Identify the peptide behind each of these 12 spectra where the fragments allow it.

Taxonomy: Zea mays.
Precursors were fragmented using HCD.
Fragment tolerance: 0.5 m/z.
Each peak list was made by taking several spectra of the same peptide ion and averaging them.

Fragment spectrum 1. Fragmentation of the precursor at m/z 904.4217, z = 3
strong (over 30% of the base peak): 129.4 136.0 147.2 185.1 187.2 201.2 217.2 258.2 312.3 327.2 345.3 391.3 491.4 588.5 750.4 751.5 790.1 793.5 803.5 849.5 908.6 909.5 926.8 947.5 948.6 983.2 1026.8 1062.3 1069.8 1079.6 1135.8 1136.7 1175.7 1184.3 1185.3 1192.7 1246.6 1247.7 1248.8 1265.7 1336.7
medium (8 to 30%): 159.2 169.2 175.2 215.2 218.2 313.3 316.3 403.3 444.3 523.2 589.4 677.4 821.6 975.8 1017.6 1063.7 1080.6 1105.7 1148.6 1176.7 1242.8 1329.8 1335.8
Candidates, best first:
1) SGLSPFASLDDYEHLMVGDADATTAK	0.99
Calculated mass: 2710.2432 Da
Order not fixed by the main ion series: S1-L3, D10-E13, G18-D19, A20-D21, A22-T24
Peaks accounted for: 1184.3 (y22^2+) | 1062.3 (y20^2+) | 1079.6 (y11) | 1135.8 (y21^2+) | 258.2 (b3) | 790.1 (y22^3+) | 849.5 (y9) | 948.6 (y10) | 327.2 (b4-H2O) | 491.4 (y5) | 1026.8 (y19^2+) | 1247.7 (b24^2+) | 345.3 (b4) | 1192.7 (y12) | 147.2 (y1) | 983.2 (y18^2+) | 926.8 (y17^2+) | 1329.8 (y13) | 1080.6 (y11 iso1) | 444.3 (y13^3+) | 677.4 (y7) | 1017.6 (y19-H2O^2+) | 403.3 (y4-NH3)

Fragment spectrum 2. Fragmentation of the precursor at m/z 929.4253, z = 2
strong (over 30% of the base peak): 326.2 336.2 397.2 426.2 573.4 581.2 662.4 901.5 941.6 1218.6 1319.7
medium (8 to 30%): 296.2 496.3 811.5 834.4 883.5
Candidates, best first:
1) SSHAVGTSNGGSGDAAAGGAAR	0.60
2) other	0.40
Peaks accounted for: 1218.6 (y15) | 1319.7 (y16) | 573.4 (y7)

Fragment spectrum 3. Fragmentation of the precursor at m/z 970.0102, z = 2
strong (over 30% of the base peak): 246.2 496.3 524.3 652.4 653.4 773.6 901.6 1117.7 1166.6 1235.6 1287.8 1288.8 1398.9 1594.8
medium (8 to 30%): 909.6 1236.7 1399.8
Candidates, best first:
1) SELGHQGLSEGASLVEVVK	0.90
Calculated mass: 1938.0058 Da
Order not fixed by the main ion series: S1-H5, G7-L8, G11-A12, S13-E16, V18-K19
Peaks accounted for: 1287.8 (y13) | 652.4 (b6) | 524.3 (b5) | 1288.8 (y13 iso1) | 496.3 (a5) | 1117.7 (y11) | 246.2 (y2) | 1398.9 (y14-NH3) | 901.6 (y9) | 653.4 (b6 iso1) | 1235.6 (b13-H2O) | 1166.6 (b12) | 773.6 (y7) | 1594.8 (b16) | 1399.8 (y14-NH3 iso1) | 909.6 (b9) | 1236.7 (b13-H2O iso1)

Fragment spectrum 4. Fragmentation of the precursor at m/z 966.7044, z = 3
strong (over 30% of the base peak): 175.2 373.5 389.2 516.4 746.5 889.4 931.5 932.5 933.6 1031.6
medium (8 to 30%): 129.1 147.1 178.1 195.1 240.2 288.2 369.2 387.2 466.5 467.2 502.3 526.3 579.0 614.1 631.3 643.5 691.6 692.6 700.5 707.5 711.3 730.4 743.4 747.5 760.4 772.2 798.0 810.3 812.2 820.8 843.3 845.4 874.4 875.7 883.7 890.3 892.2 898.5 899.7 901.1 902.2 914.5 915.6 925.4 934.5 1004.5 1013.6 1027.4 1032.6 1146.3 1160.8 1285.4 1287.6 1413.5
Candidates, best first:
1) RSEEEEES[+79.9663]S[+79.9663]EEQEEVGQ[+0.9840]GYHTIR	0.98
Calculated mass: 2897.0914 Da
Order not fixed by the main ion series: R1-E4, S8-E14, G16-Q17, G18-Y19
Peaks accounted for: 932.5 (y8) | 933.6 (y8 iso1) | 746.5 (y6) | 1031.6 (y9) | 516.4 (y13^3+ or y9^2+) | 175.2 (y1) | 889.4 (b7) | 389.2 (y3) | 526.3 (y4) | 692.6 (b11-H3PO4^2+) | 129.1 (a1) | 1032.6 (y9 iso1) | 631.3 (b5) | 820.8 (b13-H3PO4^2+) | 747.5 (y6 iso1) | 760.4 (b6) | 743.4 (b6-NH3) | 914.5 (y8-H2O) | 1013.6 (y9-H2O) | 502.3 (b4) | 700.5 (y12-H2O^2+) | 925.4 (b14-H2O^2+) | 890.3 (b7 iso1) | 288.2 (y2)

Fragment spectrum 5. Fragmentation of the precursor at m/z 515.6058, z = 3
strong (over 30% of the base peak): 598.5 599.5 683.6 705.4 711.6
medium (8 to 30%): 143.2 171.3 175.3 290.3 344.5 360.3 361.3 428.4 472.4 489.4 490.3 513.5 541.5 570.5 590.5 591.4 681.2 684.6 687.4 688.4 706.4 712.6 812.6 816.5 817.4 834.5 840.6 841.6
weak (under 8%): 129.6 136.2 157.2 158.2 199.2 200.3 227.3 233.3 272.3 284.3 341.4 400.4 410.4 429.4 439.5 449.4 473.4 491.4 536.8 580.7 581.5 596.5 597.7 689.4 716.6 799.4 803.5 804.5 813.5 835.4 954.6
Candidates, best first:
1) RLASIGLENTEAN[+0.9840]R	0.98
Calculated mass: 1543.7954 Da
Order not fixed by the main ion series: R1-A3
Peaks accounted for: 598.5 (b6) | 705.4 (y6) | 711.6 (b7) | 599.5 (b6 iso1) | 175.3 (y1) | 361.3 (y3) | 834.5 (y7) | 428.4 (b4) | 840.6 (b8) | 490.3 (y4) | 712.6 (b7 iso1) | 688.4 (y6-NH3) | 591.4 (y5) | 706.4 (y6 iso1) | 816.5 (y7-H2O) | 290.3 (y2) | 541.5 (b5) | 570.5 (a6) | 841.6 (b8 iso1) | 472.4 (y4-H2O) | 687.4 (y6-H2O) | 171.3 (b3^2+) | 835.4 (y7 iso1) | 272.3 (y2-H2O) | 157.2 (y1-H2O) | 581.5 (b6-NH3) | 400.4 (a4) | 491.4 (y4 iso1) | 410.4 (b4-H2O) | 689.4 (y6-NH3 iso1) | 341.4 (b3) | 429.4 (b4 iso1) | 954.6 (b9)

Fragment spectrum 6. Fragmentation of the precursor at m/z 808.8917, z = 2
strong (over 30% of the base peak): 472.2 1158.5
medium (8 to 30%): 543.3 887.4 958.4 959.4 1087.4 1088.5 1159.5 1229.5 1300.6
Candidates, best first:
1) SSAAAAAEASDAAAPVEK	0.90
Calculated mass: 1615.7689 Da
Order not fixed by the main ion series: S1-A4, S10-A13, P15-K18
Peaks accounted for: 472.2 (y4) | 1158.5 (y12) | 958.4 (y10) | 543.3 (y5) | 1087.4 (y11) | 1229.5 (y13) | 887.4 (y9) | 1159.5 (y12 iso1) | 1088.5 (y11 iso1) | 1300.6 (y14) | 959.4 (y10 iso1)

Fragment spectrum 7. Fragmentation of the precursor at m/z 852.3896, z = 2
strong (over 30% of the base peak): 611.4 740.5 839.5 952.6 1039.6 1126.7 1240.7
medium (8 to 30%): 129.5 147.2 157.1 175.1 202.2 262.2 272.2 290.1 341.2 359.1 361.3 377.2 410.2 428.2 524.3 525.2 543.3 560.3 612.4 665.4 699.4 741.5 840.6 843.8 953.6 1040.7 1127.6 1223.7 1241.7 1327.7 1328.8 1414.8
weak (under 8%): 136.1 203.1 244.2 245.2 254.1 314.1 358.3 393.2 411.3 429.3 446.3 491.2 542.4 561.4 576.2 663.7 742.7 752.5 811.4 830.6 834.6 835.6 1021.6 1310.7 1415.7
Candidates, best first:
1) SSDSSNSSIVESYVSR	0.99
Calculated mass: 1702.7646 Da
Order not fixed by the main ion series: S1-D3, V14-R16
Peaks accounted for: 839.5 (y7) | 740.5 (y6) | 1039.6 (y9) | 1126.7 (y10) | 611.4 (y5) | 952.6 (y8) | 1240.7 (y11) | 175.1 (b2 or y1) | 840.6 (y7 iso1) | 1040.7 (y9 iso1) | 1327.7 (y12) | 272.2 (b3-H2O) | 524.3 (y4) | 1127.6 (y10 iso1) | 1241.7 (y11 iso1) | 262.2 (y2 or a3) | 953.6 (y8 iso1) | 612.4 (y5 iso1) | 741.5 (y6 iso1) | 290.1 (b3) | 157.1 (b2-H2O) | 361.3 (y3) | 1328.8 (y12 iso1) | 147.2 (a2) | 1414.8 (y13) | 1223.7 (y11-NH3) | 359.1 (b4-H2O) | 377.2 (b4) | 560.3 (b6-H2O) | 843.8 (precursor-H2O^2+) | 665.4 (b7) | 446.3 (b5-H2O) | 1310.7 (y12-NH3) | 245.2 (y2-NH3) | 752.5 (b8) | 136.1 (imm. Y) | 244.2 (y2-H2O) | 1021.6 (y9-H2O) | 1415.7 (y13 iso1)

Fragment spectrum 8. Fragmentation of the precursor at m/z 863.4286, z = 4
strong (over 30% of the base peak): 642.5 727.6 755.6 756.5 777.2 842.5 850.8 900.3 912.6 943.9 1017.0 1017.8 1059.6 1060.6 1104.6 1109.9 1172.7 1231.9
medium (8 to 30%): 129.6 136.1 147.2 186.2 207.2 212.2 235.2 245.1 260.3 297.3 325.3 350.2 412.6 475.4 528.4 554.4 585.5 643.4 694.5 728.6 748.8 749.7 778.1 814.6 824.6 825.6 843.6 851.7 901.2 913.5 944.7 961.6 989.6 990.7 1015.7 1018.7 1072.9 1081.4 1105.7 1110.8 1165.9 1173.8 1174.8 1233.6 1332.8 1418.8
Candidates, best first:
1) RNSGLGGISFDEGQFSVFGYTTDGRDVLSQIK	0.99
Calculated mass: 3449.6852 Da
Order not fixed by the main ion series: R1-L5, G19-Y20, T21-D23, G24-L28, S29-Q30
Peaks accounted for: 850.8 (y15^2+) | 943.9 (y17^2+) | 755.6 (b8) | 642.5 (b7) | 1017.0 (y18^2+) | 777.2 (y14^2+) | 1109.9 (y20^2+) | 842.5 (b9) | 727.6 (a8) | 1231.9 (y22^2+) | 1104.6 (b11) | 900.3 (y16^2+) | 756.5 (b8 iso1) | 1015.7 (y9) | 824.6 (b9-H2O) | 528.4 (b5) | 1105.7 (b11 iso1) | 643.4 (b7 iso1) | 1233.6 (b12) | 989.6 (b10) | 585.5 (b6) | 475.4 (y4) | 843.6 (b9 iso1) | 1081.4 (y19^2+) | 961.6 (a10) | 814.6 (a9) | 260.3 (y2) | 1418.8 (b14) | 136.1 (imm. Y) | 147.2 (y1) | 990.7 (b10 iso1) | 1332.8 (y12)

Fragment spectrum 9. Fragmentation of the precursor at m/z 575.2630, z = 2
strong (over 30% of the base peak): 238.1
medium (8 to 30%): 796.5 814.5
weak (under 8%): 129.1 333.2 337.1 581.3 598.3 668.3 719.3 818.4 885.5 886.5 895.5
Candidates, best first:
1) S[+79.9663]PAEPSPAVSK	0.90
Calculated mass: 1148.5115 Da
Order not fixed by the main ion series: S1-P2, E4-A8, V9-K11
Peaks accounted for: 238.1 (b3-H3PO4) | 814.5 (y8) | 796.5 (y8-H2O) | 885.5 (y9) | 333.2 (y3) | 129.1 (y1-H2O) | 719.3 (b8-H3PO4) | 886.5 (y9 iso1) | 668.3 (y7-NH3) | 818.4 (b9-H3PO4)

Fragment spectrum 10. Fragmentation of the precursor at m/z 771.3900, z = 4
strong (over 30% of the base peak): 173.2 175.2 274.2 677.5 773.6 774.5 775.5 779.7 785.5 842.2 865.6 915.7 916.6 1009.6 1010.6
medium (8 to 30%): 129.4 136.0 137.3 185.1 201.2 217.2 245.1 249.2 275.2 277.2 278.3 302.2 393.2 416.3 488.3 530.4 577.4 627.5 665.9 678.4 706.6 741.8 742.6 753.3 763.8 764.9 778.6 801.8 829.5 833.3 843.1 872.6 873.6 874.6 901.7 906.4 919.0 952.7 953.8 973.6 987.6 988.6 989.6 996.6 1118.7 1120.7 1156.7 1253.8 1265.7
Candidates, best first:
1) TVAPAHPAVTLHSPTSDFPFGSSTFNLQR	0.99
Calculated mass: 3081.5308 Da
Order not fixed by the main ion series: T1-V2, A3-H6, P7-T15, S16-D17, L27-Q28
Peaks accounted for: 915.7 (b18^2+) | 842.2 (b17^2+) | 1009.6 (y9) | 677.5 (y5) | 175.2 (y1) | 173.2 (a2) | 1010.6 (y9 iso1) | 865.6 (y7) | 778.6 (y6) | 1156.7 (y10) | 627.5 (y11^2+) | 952.7 (y8) | 201.2 (b2) | 530.4 (y4) | 1253.8 (y11 or y23^2+) | 801.8 (y14^2+) | 416.3 (y3) | 953.8 (y8 iso1) | 577.4 (b6) | 678.4 (y5 iso1)

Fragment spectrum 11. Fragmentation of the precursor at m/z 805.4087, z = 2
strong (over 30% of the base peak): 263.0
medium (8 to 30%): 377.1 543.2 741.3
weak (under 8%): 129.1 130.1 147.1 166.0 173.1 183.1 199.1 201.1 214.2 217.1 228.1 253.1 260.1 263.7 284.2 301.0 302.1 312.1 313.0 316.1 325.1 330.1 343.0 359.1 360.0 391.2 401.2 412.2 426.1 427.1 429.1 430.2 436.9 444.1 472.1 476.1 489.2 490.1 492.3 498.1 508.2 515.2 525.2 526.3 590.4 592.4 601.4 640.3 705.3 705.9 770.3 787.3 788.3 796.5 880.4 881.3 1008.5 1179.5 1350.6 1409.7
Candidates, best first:
1) SLTEGNKGETTTMIK	0.99
Calculated mass: 1608.8029 Da
Order not fixed by the main ion series: S1-L2, G5-N6, E9-T11
Peaks accounted for: 173.1 (a2) | 201.1 (b2) | 705.3 (y13^2+) | 796.5 (precursor-H2O^2+) | 880.4 (y8) | 183.1 (b2-H2O) | 147.1 (y1) | 787.3 (b8) | 260.1 (y2) | 130.1 (y1-NH3) | 1179.5 (y11) | 129.1 (y1-H2O) | 1008.5 (y9) | 492.3 (y4) | 391.2 (y3) | 284.2 (b3-H2O) | 770.3 (b8-NH3) | 788.3 (b8 iso1) | 302.1 (b3) | 881.3 (y8 iso1) | 1350.6 (b13)

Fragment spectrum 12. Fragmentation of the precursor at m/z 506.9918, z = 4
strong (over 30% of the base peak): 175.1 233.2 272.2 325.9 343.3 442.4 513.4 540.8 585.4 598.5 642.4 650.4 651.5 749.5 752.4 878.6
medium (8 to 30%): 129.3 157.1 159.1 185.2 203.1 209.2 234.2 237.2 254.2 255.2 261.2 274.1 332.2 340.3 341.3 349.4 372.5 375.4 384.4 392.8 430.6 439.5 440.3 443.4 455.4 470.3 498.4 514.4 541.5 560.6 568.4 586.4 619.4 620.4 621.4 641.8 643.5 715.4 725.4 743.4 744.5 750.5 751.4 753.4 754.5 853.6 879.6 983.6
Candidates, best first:
1) RPSEDGTSDAMEVHAVAPR	0.99
Calculated mass: 2023.9382 Da
Order not fixed by the main ion series: R1-P2, S3-E4, G6-T7, A10-M11
Peaks accounted for: 513.4 (y5) | 650.4 (y6) | 442.4 (y4) | 325.9 (y6^2+) | 585.4 (b5) | 540.8 (y10^2+) | 175.1 (y1) | 598.5 (y11^2+) | 749.5 (y7) | 878.6 (y8) | 272.2 (y2) | 343.3 (y3) | 651.5 (y6 iso1) | 254.2 (b2) | 375.4 (y7^2+) | 470.3 (b4) | 514.4 (y5 iso1) | 725.4 (b7-H2O) | 586.4 (b5 iso1) | 743.4 (b7) | 641.8 (y12^2+) | 750.5 (y7 iso1) | 443.4 (y4 iso1) | 568.4 (b5-NH3) | 879.6 (y8 iso1) | 372.5 (b7^2+) | 237.2 (b2-NH3) | 715.4 (a7) | 744.5 (b7 iso1)